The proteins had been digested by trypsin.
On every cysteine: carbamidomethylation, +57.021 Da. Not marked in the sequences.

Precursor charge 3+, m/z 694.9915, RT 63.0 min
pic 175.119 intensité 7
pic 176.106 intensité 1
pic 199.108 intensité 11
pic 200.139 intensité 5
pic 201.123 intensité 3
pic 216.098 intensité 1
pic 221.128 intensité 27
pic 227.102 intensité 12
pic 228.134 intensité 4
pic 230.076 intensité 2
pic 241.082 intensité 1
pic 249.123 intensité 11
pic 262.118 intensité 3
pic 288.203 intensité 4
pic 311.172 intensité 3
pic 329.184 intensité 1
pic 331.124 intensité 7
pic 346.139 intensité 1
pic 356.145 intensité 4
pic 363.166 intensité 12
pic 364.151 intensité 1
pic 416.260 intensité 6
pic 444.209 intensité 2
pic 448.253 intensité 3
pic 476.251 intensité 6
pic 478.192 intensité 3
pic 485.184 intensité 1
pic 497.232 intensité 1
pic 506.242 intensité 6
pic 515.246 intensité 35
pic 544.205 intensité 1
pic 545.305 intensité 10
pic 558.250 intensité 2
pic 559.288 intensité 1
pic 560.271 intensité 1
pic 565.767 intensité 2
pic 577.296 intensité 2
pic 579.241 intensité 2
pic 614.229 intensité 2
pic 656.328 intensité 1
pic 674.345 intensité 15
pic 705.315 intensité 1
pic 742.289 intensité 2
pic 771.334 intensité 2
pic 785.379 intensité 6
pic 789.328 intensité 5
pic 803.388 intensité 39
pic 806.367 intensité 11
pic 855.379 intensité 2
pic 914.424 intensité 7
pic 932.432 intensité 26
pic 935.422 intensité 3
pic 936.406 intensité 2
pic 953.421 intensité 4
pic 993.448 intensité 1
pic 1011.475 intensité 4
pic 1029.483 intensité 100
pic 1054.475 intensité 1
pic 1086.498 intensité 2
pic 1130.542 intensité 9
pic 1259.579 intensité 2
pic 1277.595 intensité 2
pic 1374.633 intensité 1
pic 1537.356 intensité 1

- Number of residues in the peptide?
  Residues: 17.

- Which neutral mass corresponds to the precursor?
  Take the m/z, subtract 1.00728, multiply what remains by 3, and you get 2081.953 Da.

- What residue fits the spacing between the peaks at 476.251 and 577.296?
  The step is 101.045; threonine (T) has residue mass 101.048 and matches it.

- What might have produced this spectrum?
  #1 TFNITNDFTPEEEEQIR (99%)

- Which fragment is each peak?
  [(175.119, "y1"), (199.108, "internal-TP"), (200.139, "internal-NI-CO"), (216.098, "internal-TN"), (221.128, "a2"), (227.102, "internal-PE"), (228.134, "internal-NI"), (230.076, "internal-ND"), (249.123, "b2"), (262.118, "internal-FN"), (288.203, "y2"), (311.172, "internal-NIT-H2O"), (329.184, "internal-NIT"), (331.124, "internal-TND"), (346.139, "b3-NH3"), (356.145, "internal-PEE"), (363.166, "b3"), (364.151, "internal-DFT"), (416.260, "y3"), (444.209, "internal-ITND"), (448.253, "a4"), (476.251, "b4"), (478.192, "internal-TNDF"), (485.184, "internal-PEEE"), (506.242, "y8-H2O(2+)"), (515.246, "y8(2+)"), (545.305, "y4"), (559.288, "b5-H2O"), (560.271, "b5-NH3"), (565.767, "y9(2+)"), (577.296, "b5"), (614.229, "internal-PEEEE"), (674.345, "y5"), (742.289, "internal-PEEEEQ"), (785.379, "y6-H2O"), (803.388, "y6"), (806.367, "b7"), (914.424, "y7-H2O"), (932.432, "y7"), (935.422, "b8-H2O"), (936.406, "b8-NH3"), (1011.475, "y8-H2O"), (1029.483, "y8"), (1054.475, "b9"), (1130.542, "y9"), (1259.579, "y10-H2O"), (1277.595, "y10")]